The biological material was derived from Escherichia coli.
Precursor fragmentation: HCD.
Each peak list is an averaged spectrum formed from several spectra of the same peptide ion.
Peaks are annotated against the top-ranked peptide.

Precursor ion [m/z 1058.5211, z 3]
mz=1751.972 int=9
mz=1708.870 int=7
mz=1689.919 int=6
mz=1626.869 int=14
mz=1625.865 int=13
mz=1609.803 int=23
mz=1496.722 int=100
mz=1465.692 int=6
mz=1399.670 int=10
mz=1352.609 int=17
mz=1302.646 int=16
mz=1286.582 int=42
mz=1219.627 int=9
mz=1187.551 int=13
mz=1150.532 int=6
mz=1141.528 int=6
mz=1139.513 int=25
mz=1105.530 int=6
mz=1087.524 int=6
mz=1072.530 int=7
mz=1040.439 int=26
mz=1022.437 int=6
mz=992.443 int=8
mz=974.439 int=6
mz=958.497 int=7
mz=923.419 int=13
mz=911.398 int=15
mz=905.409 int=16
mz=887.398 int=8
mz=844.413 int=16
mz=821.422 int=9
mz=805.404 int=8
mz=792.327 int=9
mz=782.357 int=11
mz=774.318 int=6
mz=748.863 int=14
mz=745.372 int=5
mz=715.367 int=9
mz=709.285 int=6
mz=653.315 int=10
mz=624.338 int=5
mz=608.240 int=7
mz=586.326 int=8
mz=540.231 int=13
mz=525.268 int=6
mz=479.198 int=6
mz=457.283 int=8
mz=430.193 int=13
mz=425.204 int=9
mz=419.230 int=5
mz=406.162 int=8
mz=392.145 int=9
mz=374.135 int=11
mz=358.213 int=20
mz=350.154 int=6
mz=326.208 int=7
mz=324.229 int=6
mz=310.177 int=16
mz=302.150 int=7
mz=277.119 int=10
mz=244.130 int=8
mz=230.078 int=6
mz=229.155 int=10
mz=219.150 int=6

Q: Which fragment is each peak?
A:
230.08  int(ND)
277.12  int(FE)
310.18  y2
324.23  int(LPI)
350.15  b3
358.21  int(PIF)
406.16  int(FEE)
425.20  y3
430.19  int(SLND)
457.28  int(PIFV)
479.20  b4
540.23  y4
586.33  int(PIFVE)
608.24  b5
653.32  y5
709.29  b6
715.37  int(PIFVEE)
748.86  y12(2+)
782.36  y6
792.33  b7-H2O
805.40  y13(2+)
905.41  b8-H2O
911.40  y7
923.42  b8
992.44  b9-H2O
1022.44  y8-H2O
1040.44  y8
1105.53  b10-H2O
1139.51  y9
1286.58  y10
1352.61  b12
1399.67  y11
1465.69  b13
1496.72  y12
1609.80  y13
1708.87  y14

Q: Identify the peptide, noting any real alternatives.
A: AMFEETTLSLNDLVLPIFVEEEIDDYK
Certainty: 0.99

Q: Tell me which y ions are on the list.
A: y2, y3, y4, y5, y6, y7, y8, y9, y10, y11, y12, y13 and y14.